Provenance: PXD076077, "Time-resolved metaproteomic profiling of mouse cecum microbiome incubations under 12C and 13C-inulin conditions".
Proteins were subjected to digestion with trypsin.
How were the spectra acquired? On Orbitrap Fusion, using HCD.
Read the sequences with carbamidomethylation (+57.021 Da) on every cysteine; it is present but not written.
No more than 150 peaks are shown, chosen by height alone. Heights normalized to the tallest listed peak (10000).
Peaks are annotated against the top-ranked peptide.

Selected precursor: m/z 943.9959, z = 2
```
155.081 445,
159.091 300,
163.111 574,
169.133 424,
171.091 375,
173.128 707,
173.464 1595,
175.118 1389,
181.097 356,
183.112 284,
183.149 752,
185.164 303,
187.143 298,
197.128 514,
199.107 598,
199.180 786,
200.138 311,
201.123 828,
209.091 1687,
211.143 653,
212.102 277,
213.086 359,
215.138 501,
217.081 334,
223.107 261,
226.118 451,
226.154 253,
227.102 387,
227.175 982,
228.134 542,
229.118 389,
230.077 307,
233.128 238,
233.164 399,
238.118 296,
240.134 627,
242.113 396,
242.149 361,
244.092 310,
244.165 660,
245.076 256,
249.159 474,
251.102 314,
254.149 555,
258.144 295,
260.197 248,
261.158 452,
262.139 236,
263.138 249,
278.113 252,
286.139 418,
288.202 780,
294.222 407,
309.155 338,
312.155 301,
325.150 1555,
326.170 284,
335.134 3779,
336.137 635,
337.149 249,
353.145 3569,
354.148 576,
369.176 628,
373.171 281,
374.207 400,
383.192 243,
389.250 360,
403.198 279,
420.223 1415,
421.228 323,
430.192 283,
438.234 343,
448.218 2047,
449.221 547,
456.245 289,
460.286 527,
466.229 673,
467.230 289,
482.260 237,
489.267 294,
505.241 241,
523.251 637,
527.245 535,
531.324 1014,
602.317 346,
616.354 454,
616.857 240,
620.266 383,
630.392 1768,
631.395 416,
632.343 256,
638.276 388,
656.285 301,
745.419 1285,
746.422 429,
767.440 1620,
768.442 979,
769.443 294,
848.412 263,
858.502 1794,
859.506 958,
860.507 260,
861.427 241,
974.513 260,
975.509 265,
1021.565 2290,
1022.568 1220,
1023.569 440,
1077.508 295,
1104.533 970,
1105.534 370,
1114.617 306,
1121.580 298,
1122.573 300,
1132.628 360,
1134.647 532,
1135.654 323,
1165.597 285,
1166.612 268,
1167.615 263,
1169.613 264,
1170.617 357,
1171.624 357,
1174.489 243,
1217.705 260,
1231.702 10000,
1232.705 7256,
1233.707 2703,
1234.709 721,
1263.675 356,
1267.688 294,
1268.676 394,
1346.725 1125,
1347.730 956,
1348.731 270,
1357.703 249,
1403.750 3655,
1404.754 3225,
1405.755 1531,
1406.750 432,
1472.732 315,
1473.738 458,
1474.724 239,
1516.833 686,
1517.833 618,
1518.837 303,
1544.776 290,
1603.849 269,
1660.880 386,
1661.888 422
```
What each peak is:
y1 175.118
y2 288.202
y3 389.250
y4 460.286
y5 531.324
y6 630.392
y7 745.419
y8 858.502
y9 1021.565
y10 1134.647
y11 1231.702
y11++ 616.354
y12 1346.725
y13 1403.750
y14 1516.833
y16 1660.880
b2 227.102
b7 656.285
b2-H2O 209.091
b4-H2O 353.145
b5-H2O 466.229
b6-H2O 523.251
b7-H2O 638.276
b9-H2O 848.412
a2 199.107
int PG 155.081
int SL-CO 173.128
int SL-H2O 183.112
int PL-CO 183.149
int TL-CO 187.143
int TL-H2O 197.128
int SL 201.123
int PL 211.143
int DP 213.086
int TL 215.138
int LD 229.118
int GSL-H2O 240.134
int PGS 242.113
int VAA 242.149
int GSL 258.144
int LGD 286.139
int DPL 326.170
int SLGD 373.171
int PLY 374.207
int LGDP 383.192
int PGSLGD 527.245
int PLYLD 602.317
b4-H2O 13C 354.148
b5-H2O 13C 467.230
y11++ 13C 616.857
y6 13C 631.395
y7 13C 746.422
y8 13C 859.506
y8 13C2 860.507
y9 13C 1022.568
y9 13C2 1023.569
y10 13C 1135.654
y11 13C 1232.705
y11 13C2 1233.707
y11 13C3 1234.709
y12 13C 1347.730
y12 13C2 1348.731
y13 13C 1404.754
y13 13C2 1405.755
y13 13C3 1406.750
y14 13C 1517.833
y14 13C2 1518.837
y16 13C 1661.888
Leading candidate: EPGSLGDPLYLDVAATLR
Confidence: confident
Alternative assignments: nothing close
Precursor error: -0.7 ppm
Intensity explained: 64%
Bonds covered: 15 of 17
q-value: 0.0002
Observed mass: 1885.977 Da
Residues whose order the peaks leave open: E1-P2, G3-S4